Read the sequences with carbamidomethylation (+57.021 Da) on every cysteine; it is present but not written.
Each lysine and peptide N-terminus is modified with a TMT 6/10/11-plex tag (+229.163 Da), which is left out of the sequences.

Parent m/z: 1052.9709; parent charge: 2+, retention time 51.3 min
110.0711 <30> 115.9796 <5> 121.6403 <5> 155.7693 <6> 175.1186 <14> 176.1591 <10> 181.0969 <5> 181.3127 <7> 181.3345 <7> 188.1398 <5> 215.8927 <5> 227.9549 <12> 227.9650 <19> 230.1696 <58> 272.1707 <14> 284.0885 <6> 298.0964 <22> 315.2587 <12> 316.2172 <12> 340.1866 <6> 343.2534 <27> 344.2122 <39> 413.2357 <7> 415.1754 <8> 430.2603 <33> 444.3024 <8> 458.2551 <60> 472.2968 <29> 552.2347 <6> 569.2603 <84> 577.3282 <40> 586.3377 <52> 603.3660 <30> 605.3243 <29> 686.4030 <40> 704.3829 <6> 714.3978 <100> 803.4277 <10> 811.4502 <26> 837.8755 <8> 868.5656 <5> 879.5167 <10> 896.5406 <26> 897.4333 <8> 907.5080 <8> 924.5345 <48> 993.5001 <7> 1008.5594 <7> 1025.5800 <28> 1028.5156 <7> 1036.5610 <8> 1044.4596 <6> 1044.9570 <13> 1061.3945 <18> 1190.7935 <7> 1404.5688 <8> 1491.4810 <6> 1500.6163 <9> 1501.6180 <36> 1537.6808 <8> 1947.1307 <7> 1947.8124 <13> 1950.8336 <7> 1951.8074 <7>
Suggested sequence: NNFPTLESCEDHCPR, probability 99%
Elemental formula: C84[13C]4H134N25[15N]O30S2
Theoretical neutral mass: 2103.9305 Da
Matched intensity: 39%
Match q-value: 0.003
Precursor neutral mass: 2103.927 Da
Order not shown by the fragments: P4-T5, L6-D11, H12-C13
Labelled peaks:
mz,ion
110.0711,imm. H
175.1186,y(1)
230.1696,whole tag
272.1707,y(2)
316.2172,a(1)
344.2122,b(1)
415.1754,y(3)-17
430.2603,a(2)
458.2551,b(2)
552.2347,y(4)-17
569.2603,y(4)
577.3282,a(3)
605.3243,b(3)
803.4277,b(5)
1028.5156,b(7)-17
1044.4596,parent-17(2+)
1044.9570,parent-17(2+) M+1
1500.6163,y(12)

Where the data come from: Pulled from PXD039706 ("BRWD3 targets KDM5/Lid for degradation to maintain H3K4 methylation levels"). The analysed material came from Drosophila melanogaster. Sample details: material: embryos; time: 18-24 h after egg laying; extract: anti-HA immunoprecipitation; mixed conditions: BRWD3-HA IP and Oregon-R control IP, 3 replicates each. The sample was digested using trypsin. The instrument in this experiment was Orbitrap Fusion; ions were fragmented by HCD.